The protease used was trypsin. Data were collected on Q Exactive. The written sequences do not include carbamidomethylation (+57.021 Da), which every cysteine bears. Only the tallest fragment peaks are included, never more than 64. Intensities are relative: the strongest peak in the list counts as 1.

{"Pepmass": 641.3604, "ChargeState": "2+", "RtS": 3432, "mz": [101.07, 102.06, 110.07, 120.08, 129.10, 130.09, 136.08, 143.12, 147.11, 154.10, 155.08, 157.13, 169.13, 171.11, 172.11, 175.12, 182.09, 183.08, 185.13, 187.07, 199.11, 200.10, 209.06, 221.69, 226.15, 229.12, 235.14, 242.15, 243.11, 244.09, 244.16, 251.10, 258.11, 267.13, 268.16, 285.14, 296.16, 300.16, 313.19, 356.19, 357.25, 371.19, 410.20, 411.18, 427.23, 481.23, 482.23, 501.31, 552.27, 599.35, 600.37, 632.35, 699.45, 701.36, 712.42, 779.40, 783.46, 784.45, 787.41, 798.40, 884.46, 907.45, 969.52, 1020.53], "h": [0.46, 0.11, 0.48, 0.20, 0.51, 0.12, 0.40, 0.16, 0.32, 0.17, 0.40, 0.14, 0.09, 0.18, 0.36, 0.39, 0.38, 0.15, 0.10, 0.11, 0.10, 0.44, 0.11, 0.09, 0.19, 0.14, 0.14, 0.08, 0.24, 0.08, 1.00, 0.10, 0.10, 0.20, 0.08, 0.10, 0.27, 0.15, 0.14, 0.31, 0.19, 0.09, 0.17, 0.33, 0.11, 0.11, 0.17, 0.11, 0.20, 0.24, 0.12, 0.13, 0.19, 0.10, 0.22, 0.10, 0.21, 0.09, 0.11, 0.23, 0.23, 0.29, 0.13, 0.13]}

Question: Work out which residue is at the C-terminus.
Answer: K, lysine.

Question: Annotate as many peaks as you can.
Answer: 147.11 = y1, 244.16 = y2, 357.25 = y3, 599.35 = y5, 712.42 = y6, 783.46 = y7, 969.52 = y9, 200.10 = b2, 313.19 = b3, 129.10 = y1-H2O, 130.09 = y1-NH3, 226.15 = y2-H2O, 182.09 = b2-H2O, 183.08 = b2-NH3, 296.16 = b3-NH3, 410.20 = b4-H2O, 411.18 = b4-NH3, 481.23 = b5-H2O, 482.23 = b5-NH3, 552.27 = b6-H2O, 779.40 = b8-H2O, 907.45 = b9-H2O, 1020.53 = b10-H2O, 101.07 = a1, 172.11 = a2, 632.35 = prec-H2O++, 157.13 = internal AL-CO, 185.13 = internal AL, 187.07 = internal DA, 229.12 = internal LD, 242.15 = internal QL, 243.11 = internal NQ, 258.11 = internal DAA, 300.16 = internal ALD, 356.19 = internal INQ, 371.19 = internal ALDA, 427.23 = internal AINQ

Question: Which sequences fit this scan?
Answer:
* QALDAAINQLPK [99%]

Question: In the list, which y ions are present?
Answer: y1, y2, y3, y5, y6, y7 and y9.

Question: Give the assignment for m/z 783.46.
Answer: The signal at m/z 783.46 corresponds to y7, namely the last 7 residues (AINQLPK), charge 1+.

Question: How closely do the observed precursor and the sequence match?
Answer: The m/z should be 641.3617 in theory, so the error is -2.0 ppm.

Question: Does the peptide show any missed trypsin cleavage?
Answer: None.